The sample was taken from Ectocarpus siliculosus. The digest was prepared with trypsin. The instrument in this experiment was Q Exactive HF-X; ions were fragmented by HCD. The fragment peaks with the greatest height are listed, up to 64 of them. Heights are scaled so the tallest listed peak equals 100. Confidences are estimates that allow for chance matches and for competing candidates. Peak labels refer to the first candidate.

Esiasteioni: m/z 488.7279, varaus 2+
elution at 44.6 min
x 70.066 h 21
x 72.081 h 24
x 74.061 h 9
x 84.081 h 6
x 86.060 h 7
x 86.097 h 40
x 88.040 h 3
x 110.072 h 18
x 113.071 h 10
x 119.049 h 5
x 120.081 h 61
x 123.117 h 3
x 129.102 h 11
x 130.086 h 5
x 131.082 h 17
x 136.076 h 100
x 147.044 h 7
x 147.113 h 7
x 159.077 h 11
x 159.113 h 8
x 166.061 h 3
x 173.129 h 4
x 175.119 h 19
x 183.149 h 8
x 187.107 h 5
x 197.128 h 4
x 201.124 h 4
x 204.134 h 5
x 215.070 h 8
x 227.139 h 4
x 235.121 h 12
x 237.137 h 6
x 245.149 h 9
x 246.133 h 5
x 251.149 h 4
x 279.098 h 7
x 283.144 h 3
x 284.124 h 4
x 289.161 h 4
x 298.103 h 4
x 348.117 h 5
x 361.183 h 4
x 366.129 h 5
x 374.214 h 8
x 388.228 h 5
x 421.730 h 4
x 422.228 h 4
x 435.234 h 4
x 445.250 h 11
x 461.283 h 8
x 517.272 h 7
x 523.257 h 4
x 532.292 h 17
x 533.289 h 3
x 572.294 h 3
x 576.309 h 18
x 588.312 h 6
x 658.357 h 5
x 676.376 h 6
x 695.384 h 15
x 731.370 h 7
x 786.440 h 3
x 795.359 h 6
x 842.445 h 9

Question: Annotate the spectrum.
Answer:
imm D: 88.040
imm F: 120.081
y1: 175.119
b3: 298.103
y3: 374.214
y4: 445.250

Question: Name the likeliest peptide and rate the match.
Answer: (-17.03)-QADFSAAQR (99%)